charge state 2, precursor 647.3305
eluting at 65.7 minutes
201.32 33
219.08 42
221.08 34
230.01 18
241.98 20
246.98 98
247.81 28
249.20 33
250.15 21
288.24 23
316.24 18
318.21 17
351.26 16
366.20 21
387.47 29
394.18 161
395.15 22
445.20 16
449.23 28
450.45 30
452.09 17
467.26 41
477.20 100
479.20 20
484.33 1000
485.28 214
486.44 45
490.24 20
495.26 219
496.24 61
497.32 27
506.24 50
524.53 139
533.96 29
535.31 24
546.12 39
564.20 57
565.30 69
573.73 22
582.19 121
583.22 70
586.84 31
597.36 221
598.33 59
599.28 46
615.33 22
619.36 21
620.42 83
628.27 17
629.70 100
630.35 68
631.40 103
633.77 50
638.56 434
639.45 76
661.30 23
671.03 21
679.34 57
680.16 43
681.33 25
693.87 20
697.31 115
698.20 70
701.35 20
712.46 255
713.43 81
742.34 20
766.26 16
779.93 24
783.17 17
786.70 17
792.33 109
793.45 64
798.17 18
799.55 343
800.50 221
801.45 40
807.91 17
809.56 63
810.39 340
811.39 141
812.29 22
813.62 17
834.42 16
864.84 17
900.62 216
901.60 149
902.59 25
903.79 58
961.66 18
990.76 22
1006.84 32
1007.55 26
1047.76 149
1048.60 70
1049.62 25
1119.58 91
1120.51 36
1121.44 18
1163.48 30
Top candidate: MDFTSDLPVLR
Certainty: secure
Competing matches: none found
PTMs: none; Calculated mass: 1292.6435 Da; Share of listed intensity explained: 71%; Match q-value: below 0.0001
Peaks accounted for:
484.33 y4
638.56 parent-H2O++
799.55 y7
810.39 b7
712.46 y6
597.36 y5
800.50 y7 isotope
495.26 b4
900.62 y8
485.28 y4 isotope
394.18 b3
901.60 y8 isotope
1047.76 y9
811.39 b7 isotope
524.53 y9++
582.19 b5
697.31 b6
792.33 b7-H2O
477.20 b4-H2O
246.98 b2
1119.58 b10
713.43 y6 isotope
1048.60 y9 isotope
793.45 b7-H2O isotope
496.24 b4 isotope
598.33 y5 isotope
564.20 b5-H2O
679.34 b6-H2O
219.08 a2
1120.51 b10 isotope
288.24 y2
395.15 b3 isotope
366.20 a3

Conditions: The origin of the sample is Cutibacterium granulosum DSM 20700. Protein cleavage by trypsin. Run on Orbitrap Fusion Lumos, fragmented with CID. Low-resolution MS/MS; allow 0.5 m/z on fragment masses.